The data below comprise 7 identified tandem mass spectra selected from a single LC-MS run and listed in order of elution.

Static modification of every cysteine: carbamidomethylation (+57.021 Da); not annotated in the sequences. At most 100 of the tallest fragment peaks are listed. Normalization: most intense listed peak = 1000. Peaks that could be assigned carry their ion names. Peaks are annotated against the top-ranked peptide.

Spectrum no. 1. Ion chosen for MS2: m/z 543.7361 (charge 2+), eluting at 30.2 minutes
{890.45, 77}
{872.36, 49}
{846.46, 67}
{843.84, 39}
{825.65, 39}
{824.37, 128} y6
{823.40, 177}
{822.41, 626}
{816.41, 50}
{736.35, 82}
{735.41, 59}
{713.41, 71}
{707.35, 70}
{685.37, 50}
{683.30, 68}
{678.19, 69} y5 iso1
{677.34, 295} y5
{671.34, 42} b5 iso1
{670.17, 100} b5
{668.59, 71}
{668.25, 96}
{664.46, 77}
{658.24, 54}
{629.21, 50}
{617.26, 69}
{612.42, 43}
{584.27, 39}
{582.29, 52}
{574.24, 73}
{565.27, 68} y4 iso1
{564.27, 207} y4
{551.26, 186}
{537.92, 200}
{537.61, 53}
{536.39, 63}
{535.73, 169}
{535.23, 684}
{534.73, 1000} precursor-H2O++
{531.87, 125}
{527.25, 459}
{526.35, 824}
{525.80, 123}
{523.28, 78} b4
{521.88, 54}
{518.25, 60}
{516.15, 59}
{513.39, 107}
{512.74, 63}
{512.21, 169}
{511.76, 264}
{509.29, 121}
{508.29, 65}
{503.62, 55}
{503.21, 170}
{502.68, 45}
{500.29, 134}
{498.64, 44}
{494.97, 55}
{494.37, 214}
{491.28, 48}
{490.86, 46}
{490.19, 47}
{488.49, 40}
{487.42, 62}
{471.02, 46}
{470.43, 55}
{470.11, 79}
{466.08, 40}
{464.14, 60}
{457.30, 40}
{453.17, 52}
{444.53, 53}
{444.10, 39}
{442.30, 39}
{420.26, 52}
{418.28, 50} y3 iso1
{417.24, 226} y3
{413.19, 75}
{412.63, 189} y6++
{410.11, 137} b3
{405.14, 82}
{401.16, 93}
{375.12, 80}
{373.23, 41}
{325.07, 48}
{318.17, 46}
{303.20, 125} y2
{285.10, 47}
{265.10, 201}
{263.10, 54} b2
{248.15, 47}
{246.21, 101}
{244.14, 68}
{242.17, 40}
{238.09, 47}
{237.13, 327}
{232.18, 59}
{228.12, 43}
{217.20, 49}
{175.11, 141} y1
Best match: FDM[+15.9949]LM[+15.9949]NQR
ID confidence: 99%
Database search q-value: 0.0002 | Species: Prymnesium parvum | Observed mass: 1085.458 Da

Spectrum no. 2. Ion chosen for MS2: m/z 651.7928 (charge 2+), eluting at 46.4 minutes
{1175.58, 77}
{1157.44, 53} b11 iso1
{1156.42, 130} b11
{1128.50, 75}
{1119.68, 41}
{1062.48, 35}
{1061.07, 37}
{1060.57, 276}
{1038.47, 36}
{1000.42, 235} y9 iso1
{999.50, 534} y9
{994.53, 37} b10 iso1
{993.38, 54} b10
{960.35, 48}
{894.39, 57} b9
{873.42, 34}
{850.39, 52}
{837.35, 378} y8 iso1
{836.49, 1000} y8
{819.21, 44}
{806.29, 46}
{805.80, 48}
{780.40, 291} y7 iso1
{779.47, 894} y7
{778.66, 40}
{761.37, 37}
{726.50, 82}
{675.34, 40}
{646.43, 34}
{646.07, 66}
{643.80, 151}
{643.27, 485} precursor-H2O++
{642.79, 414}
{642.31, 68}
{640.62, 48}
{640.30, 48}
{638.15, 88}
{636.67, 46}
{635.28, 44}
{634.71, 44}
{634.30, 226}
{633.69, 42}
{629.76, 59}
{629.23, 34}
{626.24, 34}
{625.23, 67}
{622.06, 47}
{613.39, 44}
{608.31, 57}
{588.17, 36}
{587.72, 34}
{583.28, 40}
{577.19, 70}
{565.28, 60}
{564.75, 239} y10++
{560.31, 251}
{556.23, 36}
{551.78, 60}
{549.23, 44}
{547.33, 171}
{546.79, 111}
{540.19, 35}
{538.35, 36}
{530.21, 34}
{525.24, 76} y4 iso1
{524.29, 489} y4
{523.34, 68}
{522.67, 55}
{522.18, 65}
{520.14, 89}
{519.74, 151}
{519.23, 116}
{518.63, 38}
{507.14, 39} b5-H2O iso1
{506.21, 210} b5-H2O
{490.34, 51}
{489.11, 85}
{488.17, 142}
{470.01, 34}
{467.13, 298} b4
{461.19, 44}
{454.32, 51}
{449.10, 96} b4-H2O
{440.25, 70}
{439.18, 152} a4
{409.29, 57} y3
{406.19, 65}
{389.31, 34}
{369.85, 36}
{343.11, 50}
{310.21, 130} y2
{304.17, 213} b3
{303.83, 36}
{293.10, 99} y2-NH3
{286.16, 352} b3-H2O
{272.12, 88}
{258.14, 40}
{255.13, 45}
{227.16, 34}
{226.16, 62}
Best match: SSEYGPGTDVYK
ID confidence: 99%
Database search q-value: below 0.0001 | Species: Prymnesium parvum | Observed mass: 1301.571 Da

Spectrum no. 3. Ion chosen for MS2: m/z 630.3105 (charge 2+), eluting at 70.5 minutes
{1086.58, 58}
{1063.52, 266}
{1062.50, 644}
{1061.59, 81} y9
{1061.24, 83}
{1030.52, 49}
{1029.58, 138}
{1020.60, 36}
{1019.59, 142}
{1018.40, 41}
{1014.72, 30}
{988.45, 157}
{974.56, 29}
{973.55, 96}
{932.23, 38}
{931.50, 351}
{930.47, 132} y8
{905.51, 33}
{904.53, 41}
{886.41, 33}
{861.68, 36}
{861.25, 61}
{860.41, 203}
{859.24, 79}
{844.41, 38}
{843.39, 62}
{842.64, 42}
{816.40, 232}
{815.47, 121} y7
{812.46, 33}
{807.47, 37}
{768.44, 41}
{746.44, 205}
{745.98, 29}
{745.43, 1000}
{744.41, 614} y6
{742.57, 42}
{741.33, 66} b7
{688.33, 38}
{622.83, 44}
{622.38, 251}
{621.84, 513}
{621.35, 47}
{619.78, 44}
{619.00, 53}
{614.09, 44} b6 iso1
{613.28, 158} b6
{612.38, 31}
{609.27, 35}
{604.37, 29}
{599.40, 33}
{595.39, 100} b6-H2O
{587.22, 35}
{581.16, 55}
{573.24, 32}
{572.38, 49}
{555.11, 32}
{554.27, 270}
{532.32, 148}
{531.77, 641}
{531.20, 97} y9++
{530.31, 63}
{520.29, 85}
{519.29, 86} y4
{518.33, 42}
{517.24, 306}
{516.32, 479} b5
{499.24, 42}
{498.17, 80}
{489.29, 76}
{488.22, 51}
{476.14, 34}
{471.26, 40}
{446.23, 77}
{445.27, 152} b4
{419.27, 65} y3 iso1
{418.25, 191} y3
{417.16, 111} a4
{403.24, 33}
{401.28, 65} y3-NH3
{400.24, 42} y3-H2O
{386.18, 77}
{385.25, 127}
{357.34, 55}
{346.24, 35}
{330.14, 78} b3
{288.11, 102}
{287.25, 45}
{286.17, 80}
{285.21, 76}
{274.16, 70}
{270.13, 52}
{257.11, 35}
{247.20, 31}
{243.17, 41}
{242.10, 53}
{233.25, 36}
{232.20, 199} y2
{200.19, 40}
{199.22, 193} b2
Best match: VVMDAPQTWGR
ID confidence: 99%
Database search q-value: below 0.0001 | Observed mass: 1258.606 Da

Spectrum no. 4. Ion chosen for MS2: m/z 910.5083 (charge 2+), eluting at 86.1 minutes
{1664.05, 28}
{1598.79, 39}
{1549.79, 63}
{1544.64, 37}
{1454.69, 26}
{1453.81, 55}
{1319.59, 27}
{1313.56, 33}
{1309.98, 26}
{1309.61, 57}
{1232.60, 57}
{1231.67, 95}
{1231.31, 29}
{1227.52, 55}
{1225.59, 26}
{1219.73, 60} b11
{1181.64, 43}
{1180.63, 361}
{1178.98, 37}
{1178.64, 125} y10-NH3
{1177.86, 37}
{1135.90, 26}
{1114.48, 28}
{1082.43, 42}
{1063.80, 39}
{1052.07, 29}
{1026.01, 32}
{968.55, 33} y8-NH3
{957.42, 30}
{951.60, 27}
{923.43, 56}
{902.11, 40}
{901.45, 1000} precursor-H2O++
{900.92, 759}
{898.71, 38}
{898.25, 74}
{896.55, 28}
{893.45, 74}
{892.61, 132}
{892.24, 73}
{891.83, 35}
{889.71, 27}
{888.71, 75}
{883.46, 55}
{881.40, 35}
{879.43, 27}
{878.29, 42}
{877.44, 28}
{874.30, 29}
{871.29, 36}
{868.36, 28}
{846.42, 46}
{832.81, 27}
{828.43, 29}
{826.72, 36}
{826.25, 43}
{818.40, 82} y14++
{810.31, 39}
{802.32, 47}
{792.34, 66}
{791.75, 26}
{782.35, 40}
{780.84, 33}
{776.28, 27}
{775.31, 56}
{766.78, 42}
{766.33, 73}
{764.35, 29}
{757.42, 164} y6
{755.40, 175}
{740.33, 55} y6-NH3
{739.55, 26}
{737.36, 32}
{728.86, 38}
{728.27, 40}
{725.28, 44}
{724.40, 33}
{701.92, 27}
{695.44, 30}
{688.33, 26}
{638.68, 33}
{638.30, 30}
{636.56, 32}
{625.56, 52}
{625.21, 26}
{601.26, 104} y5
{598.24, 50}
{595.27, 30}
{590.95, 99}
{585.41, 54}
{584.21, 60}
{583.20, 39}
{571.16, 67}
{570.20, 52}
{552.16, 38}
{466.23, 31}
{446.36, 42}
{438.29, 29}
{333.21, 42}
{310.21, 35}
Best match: LAPIVMPILDRPSQNR
ID confidence: 90%
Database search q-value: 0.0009 | Species: Prymnesium parvum | Observed mass: 1819.002 Da

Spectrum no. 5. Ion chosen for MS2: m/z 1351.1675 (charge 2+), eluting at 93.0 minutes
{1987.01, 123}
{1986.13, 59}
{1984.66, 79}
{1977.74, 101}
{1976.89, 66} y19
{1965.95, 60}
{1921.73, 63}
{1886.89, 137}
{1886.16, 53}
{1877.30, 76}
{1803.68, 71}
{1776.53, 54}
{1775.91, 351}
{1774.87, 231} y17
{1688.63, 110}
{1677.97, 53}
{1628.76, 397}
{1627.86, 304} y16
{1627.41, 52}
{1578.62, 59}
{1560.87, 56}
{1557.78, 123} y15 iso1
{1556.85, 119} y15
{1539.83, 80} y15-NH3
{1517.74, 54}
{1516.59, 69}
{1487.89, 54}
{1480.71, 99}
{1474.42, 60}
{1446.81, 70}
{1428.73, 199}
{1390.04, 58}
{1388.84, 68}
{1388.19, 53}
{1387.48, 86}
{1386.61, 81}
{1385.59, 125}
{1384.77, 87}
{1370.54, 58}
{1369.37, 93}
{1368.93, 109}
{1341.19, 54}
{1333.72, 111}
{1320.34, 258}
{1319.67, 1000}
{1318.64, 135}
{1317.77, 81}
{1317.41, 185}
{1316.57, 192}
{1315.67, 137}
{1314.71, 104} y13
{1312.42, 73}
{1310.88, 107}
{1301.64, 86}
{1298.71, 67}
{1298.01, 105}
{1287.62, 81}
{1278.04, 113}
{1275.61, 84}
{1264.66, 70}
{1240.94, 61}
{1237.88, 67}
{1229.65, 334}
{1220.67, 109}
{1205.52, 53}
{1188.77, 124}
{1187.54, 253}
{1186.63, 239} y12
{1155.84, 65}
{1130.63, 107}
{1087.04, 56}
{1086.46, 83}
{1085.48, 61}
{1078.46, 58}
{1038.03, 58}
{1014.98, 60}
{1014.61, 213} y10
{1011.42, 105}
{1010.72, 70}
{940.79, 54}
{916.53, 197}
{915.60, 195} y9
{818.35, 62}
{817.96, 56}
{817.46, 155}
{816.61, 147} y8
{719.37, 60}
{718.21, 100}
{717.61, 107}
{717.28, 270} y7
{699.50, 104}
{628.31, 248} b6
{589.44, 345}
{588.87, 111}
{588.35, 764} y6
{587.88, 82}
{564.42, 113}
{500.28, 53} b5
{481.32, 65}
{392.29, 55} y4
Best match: M[+15.9949]PPTGQPTTFAEIQGDVVVEPVSGTK
ID confidence: 99%
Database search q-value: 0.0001 | Species: Prymnesium parvum | Observed mass: 2700.320 Da

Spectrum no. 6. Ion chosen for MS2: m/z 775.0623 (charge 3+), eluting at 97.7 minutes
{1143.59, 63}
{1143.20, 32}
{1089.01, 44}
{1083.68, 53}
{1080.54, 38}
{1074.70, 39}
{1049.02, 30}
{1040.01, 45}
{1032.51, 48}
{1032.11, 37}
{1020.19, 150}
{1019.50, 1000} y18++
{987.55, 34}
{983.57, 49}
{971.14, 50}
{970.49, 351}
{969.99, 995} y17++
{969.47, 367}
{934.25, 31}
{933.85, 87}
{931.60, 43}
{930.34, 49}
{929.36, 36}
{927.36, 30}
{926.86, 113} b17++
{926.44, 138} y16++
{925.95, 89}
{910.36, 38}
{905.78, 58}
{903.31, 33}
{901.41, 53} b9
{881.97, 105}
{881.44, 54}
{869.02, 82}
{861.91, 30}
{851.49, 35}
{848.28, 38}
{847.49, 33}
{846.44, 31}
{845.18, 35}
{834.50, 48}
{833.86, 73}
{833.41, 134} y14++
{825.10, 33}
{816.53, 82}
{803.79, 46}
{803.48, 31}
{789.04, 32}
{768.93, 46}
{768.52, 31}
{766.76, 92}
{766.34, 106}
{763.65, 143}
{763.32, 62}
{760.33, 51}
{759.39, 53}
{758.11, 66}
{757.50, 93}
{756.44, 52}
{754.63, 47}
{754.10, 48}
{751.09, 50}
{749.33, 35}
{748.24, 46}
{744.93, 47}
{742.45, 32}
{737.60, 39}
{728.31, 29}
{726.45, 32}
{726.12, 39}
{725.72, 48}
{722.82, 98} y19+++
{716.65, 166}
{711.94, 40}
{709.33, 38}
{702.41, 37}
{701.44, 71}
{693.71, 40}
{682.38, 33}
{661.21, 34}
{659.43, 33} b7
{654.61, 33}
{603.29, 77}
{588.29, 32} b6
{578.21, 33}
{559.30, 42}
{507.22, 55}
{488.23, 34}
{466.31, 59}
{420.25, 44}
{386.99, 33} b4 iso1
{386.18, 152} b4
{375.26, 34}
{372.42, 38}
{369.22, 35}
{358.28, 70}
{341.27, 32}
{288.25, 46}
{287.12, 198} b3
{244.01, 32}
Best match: TGQVSDAELDTYQALM[+15.9949]LVKPK
ID confidence: 99%
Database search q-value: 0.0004 | Species: Prymnesium parvum | Observed mass: 2322.165 Da

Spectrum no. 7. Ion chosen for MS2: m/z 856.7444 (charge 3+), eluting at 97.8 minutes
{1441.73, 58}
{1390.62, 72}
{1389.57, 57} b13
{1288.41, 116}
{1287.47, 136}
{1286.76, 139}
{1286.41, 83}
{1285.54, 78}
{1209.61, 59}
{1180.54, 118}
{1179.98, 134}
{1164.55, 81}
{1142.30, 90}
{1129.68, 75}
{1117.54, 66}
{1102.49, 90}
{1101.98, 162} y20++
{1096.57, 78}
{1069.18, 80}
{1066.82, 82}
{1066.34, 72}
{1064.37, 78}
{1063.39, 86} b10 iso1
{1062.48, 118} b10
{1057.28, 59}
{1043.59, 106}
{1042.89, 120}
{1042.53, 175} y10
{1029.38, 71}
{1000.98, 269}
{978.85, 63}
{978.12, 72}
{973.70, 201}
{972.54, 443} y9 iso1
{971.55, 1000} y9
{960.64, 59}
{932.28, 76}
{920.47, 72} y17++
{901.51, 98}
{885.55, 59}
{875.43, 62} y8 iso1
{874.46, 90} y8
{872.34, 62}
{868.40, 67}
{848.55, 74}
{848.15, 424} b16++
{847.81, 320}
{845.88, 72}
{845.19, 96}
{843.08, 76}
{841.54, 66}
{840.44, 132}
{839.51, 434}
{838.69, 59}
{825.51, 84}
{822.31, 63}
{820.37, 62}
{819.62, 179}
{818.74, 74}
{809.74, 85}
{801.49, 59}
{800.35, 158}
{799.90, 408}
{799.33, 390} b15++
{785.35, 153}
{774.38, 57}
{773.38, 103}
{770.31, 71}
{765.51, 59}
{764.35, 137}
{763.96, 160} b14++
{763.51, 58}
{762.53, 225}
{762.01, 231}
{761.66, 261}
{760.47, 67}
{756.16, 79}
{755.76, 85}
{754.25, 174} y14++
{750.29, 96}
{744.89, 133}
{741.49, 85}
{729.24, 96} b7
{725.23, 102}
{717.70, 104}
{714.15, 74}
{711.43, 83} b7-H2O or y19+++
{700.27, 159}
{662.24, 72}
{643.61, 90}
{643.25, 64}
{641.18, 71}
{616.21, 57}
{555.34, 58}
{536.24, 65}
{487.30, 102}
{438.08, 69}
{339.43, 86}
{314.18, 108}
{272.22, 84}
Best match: LPGVAMCGFEPETHAPGEVPFVAR
ID confidence: 90%
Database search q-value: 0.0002 | Species: Prymnesium parvum | Observed mass: 2567.211 Da

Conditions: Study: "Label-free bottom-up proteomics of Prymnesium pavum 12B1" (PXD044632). Material from Prymnesium parvum was analysed. Recorded for this sample: strain: 12B1; material: lyophilized cell pellet; extract: tryptic peptides (urea/SDS lysate). enzyme=trypsin. Spectra were recorded on Orbitrap Fusion using CID fragmentation. Fragments were measured at unit resolution, so match them within 0.5 m/z.